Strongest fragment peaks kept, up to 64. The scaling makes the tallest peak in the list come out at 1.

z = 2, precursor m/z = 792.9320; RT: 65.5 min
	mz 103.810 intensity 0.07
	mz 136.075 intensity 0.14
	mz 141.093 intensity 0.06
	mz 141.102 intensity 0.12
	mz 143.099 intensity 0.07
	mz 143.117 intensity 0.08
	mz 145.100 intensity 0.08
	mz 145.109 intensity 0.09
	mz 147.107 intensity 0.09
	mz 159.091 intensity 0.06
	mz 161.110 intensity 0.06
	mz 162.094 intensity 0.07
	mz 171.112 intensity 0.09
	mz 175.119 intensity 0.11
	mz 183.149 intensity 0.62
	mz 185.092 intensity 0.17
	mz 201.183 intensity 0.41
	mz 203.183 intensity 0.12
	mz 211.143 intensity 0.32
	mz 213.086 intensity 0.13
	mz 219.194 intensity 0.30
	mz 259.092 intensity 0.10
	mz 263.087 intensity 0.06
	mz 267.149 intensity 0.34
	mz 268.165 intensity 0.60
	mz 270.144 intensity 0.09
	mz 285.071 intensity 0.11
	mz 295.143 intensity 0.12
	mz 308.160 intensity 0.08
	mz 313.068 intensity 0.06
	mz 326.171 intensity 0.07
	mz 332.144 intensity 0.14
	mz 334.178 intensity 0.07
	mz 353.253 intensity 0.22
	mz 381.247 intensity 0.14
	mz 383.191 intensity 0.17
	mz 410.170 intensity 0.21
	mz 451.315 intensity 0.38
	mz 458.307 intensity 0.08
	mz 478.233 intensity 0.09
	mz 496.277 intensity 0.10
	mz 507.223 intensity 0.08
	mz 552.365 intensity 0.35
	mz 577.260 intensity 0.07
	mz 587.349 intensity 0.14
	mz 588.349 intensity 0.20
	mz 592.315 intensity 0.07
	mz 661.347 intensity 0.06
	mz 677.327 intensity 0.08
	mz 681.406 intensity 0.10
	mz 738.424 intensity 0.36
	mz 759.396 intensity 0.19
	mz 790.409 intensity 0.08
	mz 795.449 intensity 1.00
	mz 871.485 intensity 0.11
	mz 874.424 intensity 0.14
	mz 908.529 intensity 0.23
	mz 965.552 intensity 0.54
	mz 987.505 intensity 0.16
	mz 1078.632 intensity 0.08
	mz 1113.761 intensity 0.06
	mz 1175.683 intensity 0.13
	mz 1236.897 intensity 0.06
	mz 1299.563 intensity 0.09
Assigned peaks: y(1) at 451.315 | y(2) at 552.365 | y(3) at 681.406 | y(4) at 738.424 | y(5) at 795.449 | y(6) at 908.529 | y(7) at 965.552 | y(8) at 1078.632 | y(9) at 1175.683 | y(9)^2+ at 588.349 | b(2) at 295.143 | b(3) at 410.170 | b(4) at 507.223 | b(6) at 677.327 | b(7) at 790.409 | a(2) at 267.149 | internal-PLG at 268.165 | internal-DPL at 326.171 | internal-PLGL at 381.247 | internal-DPLG at 383.191
Proposed sequence: FFDPLGLGGETK(itraq8)
Conf.: very high
Molecular formula: C67[13C]7H113N16[15N]O21 | Precursor mass error: -0.5 ppm | Intensity explained: 48% | Protein: Chlorophyll a-b binding protein, chloroplastic (LOC123189406, W5AY52) | Location: 196-207 | Taxon: Triticum aestivum | Precursor neutral mass: 1583.849 Da | Residues whose order the peaks leave open: none

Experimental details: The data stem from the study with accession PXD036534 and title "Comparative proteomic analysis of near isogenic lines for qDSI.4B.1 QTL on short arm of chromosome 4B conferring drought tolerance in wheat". In terms of species, the sample is from Triticum aestivum. Near-isogenic wheat lines differing at the drought tolerance QTL qDSI.4B.1 on chromosome 4BS (tolerant versus susceptible isolines) were grown under well-watered or drought stress conditions, and flag leaves were sampled 7 days after anthesis. Leaf proteomes were compared by iTRAQ 8-plex labelling to find proteins behind the tolerance, with three biological replicates. The sample was digested using trypsin. The measurements were made on Q Exactive HF.